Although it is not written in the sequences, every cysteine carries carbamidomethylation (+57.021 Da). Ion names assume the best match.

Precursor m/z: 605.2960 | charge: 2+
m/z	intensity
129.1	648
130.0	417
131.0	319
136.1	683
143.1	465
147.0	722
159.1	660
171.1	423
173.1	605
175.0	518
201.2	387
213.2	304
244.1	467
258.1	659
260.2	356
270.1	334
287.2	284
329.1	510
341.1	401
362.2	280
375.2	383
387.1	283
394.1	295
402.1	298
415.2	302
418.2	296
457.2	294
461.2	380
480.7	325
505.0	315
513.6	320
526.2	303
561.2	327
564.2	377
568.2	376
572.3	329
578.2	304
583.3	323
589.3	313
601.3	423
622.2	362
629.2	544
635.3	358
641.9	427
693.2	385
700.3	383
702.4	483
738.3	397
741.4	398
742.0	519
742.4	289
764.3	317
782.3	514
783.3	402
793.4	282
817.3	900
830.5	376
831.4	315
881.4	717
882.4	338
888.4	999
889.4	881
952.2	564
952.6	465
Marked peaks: 147.0 (y(1)), 260.2 (y(2)), 375.2 (y(3)), 782.3 (y(6)), 881.4 (y(7)), 952.6 (y(8)), 159.1 (b(2)), 258.1 (b(3)), 329.1 (b(4)), 129.1 (y(1)-H2O), 882.4 (y(7) 13C)
Match: TGVAVEMM(ox)DLK
Estimated probability: 0.60
Other possibilities: TGVAVEM(ox)MDLK (confidence 0.40)
Same sequence; the site is what is uncertain.
From protein: Flavin reductase-like, FMN-binding (Tery_0302, Q119P3); Residues: 290-300; Species: Trichodesmium erythraeum; Measured neutral mass: 1208.577 Da

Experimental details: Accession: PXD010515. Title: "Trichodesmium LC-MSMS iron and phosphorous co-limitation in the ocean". The sample derives from Trichodesmium erythraeum IMS101. Conditions of this sample: strain: IMS101. Peptides were produced with trypsin as the protease. What were the spectra measured on? Orbitrap Fusion. MS2 resolution: low (0.5 m/z tolerance).